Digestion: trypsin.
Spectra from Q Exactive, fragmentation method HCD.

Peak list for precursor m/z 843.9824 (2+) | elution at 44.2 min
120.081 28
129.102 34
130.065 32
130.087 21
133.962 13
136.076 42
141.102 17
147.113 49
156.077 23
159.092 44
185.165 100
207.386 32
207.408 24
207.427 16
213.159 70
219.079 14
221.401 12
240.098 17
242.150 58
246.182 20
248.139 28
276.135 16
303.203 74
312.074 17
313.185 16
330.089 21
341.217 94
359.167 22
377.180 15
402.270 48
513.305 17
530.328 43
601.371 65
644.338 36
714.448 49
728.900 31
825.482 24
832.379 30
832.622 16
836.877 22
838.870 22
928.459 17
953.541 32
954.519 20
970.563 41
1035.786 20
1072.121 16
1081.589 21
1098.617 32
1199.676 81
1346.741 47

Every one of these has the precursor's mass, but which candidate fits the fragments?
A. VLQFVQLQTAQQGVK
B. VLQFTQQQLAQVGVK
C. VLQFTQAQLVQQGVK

The peptide is VLQFTQQQLAQVGVK (B).

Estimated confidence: 99%
Identified fragments: immonium F (120.081), y1-H2O (129.102), y1-NH3 (130.087), y1 (147.113), a2 (185.165), b2 (213.159), LQ internal (242.150), y2 (246.182), QF-CO internal (248.139), QF internal (276.135), y3 (303.203), QLA internal (313.185), b3 (341.217), QFT internal (377.180), y4 (402.270), y5-NH3 (513.305), y5 (530.328), y6 (601.371), y7 (714.448), y13-H2O++ (728.900), y8-NH3 (825.482), y9-NH3 (953.541), y9 (970.563), y10-NH3 (1081.589), y10 (1098.617), y11 (1199.676), y12 (1346.741)